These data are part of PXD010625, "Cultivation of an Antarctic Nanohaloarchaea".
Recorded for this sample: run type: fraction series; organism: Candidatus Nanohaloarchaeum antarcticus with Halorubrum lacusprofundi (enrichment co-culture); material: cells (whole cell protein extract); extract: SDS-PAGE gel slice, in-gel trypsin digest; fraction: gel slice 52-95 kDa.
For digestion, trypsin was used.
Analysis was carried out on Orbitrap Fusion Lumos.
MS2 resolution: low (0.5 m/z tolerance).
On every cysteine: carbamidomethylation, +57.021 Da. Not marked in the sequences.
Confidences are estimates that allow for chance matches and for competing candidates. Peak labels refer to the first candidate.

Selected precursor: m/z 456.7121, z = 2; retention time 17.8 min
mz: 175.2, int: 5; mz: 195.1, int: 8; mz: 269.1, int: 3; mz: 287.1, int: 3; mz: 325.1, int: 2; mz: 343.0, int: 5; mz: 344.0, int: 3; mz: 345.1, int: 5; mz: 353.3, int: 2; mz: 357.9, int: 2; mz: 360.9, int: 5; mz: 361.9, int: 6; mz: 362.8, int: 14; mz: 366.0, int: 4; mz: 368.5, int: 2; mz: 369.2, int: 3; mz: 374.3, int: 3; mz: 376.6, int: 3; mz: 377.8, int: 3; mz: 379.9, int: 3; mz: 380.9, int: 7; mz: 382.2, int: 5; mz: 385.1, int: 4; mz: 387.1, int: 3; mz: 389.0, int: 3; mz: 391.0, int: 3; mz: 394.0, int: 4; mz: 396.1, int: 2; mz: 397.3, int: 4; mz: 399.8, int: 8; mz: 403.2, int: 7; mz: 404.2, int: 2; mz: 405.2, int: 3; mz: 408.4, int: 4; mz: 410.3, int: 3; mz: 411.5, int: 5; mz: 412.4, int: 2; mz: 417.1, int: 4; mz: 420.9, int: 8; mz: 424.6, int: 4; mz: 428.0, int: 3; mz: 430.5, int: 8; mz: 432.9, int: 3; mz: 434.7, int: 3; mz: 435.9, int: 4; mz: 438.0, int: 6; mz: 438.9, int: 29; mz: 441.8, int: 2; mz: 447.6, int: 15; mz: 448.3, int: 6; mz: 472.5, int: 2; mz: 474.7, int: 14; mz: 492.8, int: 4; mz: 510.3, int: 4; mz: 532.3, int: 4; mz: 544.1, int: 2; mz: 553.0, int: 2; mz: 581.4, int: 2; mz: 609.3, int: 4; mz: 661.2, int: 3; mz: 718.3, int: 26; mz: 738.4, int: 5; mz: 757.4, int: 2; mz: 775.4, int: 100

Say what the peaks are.
ion	m/z
y1 +R	175.2
y3 +VE	403.2
y4 +E	532.3
y6 +GE	718.3
y7 +G	775.4
b2 +HG	195.1
b6	609.3
b7 +E	738.4
y2-NH3	287.1
y7-H2O	757.4
prec-H2O^2	447.6
y3+i	404.2

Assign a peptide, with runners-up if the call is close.
1) HGGEEVER: 0.99

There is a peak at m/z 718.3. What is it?
m/z 718.3 = y6; the last 6 residues (GEEVER), charge 1+.